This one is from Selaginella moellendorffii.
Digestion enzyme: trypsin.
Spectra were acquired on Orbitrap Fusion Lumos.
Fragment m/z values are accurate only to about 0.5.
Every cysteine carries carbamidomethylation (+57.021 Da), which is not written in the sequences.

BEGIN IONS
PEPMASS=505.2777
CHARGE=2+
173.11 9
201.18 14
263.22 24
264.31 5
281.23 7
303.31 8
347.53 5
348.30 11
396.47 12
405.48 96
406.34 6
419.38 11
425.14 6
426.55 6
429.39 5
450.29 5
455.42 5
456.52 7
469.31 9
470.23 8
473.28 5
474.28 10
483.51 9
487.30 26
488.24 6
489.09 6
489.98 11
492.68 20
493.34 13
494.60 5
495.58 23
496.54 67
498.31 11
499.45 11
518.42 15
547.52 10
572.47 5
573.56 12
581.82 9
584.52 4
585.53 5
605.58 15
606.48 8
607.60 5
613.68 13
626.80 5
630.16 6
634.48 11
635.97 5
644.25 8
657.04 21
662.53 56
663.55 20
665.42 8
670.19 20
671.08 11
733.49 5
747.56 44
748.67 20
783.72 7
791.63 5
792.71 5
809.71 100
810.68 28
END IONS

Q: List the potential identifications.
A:
1. SLFGSVRPF | near certain

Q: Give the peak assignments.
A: a2 (173.11); b2 (201.18); y2 (263.22); y5^2+ (303.31); b3 (348.30); b4 or y7^2+ (405.48); y3 (419.38); b5-18 (474.28); precursor-18^2+ (496.54); y4 (518.42); b6-18 (573.56); y5 (605.58); y5 isotope (606.48); y6 (662.53); y6 isotope (663.55); b7 (747.56); b7 isotope (748.67); y7-18 (791.63); y7 (809.71); y7 isotope (810.68)

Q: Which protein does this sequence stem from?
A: Neutral ceramidase (SELMODRAFT_167350, D8R2M6), residues 716 to 724; it is shared, with other genes numbering 1.